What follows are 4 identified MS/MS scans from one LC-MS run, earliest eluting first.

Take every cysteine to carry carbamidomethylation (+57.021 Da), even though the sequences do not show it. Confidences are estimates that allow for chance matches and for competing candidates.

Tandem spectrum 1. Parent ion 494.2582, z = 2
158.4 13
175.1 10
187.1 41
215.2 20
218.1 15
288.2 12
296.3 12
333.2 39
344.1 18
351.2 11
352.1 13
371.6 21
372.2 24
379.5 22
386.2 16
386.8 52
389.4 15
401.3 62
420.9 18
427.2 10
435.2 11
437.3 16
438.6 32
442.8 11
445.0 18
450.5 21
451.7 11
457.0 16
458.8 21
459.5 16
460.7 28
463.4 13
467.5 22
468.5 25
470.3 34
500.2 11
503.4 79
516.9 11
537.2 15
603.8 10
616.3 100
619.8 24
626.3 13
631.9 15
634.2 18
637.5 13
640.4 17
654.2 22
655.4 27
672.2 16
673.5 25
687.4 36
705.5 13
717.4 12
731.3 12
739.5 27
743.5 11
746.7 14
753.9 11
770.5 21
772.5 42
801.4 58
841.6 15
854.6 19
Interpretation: GENALK[Acetyl]DAK (high)
Peak identities: {"616.3": "y5", "503.4": "y4", "401.3": "y7^2", "801.4": "y7", "187.1": "b2", "333.2": "y3", "687.4": "y6", "655.4": "b6", "372.2": "b4", "770.5": "b7", "218.1": "y2", "637.5": "b6-H2O"}

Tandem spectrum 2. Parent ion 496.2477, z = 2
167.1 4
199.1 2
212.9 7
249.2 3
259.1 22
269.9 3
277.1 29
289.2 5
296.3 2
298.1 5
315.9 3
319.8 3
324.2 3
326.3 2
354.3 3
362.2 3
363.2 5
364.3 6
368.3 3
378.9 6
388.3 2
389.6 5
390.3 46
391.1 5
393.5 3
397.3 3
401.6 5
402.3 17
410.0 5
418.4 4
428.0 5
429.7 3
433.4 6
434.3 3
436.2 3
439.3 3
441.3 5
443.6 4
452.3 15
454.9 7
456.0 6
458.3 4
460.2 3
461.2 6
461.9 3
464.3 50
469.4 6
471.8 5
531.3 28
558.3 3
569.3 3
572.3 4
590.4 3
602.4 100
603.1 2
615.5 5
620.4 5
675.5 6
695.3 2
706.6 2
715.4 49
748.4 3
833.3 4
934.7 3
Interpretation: M[Oxidation]EIAELNR (high)
Peak identities: {"602.4": "y5", "715.4": "y6", "390.3": "b3", "277.1": "b2", "531.3": "y4", "259.1": "b2-H2O", "402.3": "y3", "461.2": "b4", "289.2": "y2", "391.1": "b3 isotope", "572.3": "b5-H2O", "590.4": "b5", "362.2": "a3", "249.2": "a2"}

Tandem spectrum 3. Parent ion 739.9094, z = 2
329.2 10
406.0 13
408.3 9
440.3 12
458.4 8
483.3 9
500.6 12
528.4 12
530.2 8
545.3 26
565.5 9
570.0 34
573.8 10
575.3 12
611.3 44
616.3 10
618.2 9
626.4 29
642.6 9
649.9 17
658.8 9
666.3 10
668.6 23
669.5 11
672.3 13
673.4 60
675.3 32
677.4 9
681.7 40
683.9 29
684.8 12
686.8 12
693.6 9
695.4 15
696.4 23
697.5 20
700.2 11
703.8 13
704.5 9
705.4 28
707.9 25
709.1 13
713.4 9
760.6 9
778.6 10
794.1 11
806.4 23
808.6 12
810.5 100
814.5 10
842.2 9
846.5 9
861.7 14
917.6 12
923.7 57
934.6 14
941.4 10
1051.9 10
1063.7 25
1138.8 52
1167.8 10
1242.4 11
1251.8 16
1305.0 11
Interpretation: VQISQLHQEIQR (very high)
Peak identities: {"810.5": "y6", "673.4": "y5", "923.7": "y7", "1138.8": "y9", "681.7": "y11-H2O^2", "570.0": "y9^2", "626.4": "y10^2", "545.3": "y4", "1063.7": "b9", "806.4": "b7", "1251.8": "y10", "934.6": "b8", "406.0": "y6^2", "528.4": "a5 or y4-NH3", "917.6": "b8-NH3", "1305.0": "b11"}

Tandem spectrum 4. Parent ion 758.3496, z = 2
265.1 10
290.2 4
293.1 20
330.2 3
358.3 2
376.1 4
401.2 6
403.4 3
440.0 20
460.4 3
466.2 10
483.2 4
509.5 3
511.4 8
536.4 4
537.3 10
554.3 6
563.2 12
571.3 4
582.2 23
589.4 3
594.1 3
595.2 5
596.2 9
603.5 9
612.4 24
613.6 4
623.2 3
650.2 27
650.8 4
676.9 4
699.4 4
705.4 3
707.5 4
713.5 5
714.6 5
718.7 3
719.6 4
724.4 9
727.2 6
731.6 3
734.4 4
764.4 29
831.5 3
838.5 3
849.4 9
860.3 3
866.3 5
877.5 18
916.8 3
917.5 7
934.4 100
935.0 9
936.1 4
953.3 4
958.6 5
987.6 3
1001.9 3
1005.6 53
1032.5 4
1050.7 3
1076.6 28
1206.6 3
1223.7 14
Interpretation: YEFAAGVNTCLDR (very high)
Peak identities: {"934.4": "y8", "1005.6": "y9", "1076.6": "y10", "612.4": "y11^2", "582.2": "b5", "440.0": "b3", "293.1": "b2", "877.5": "y7", "1223.7": "y11", "563.2": "y4", "265.1": "a2", "603.5": "y11-H2O^2", "511.4": "b4", "917.5": "y8-NH3", "554.3": "a5", "290.2": "y2", "676.9": "y12^2", "483.2": "a4", "403.4": "y3", "1206.6": "y11-NH3", "987.6": "y9-H2O"}

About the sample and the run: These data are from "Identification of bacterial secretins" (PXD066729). The study identifies the proteins forming slime-secreting nozzle structures in gliding myxobacteria and cyanobacteria. Nozzle-enriched fractions from cell envelopes of Myxococcus xanthus and several filamentous cyanobacteria were purified by density gradients and analysed by mass spectrometry to identify PilQ/GspD family secretins. The sample: material: cell envelope. Digestion was done with trypsin. The peptide ions were fragmented by CID; the mass spectrometer was LTQ Orbitrap Elite. Fragments were measured at unit resolution, so match them within 0.5 m/z.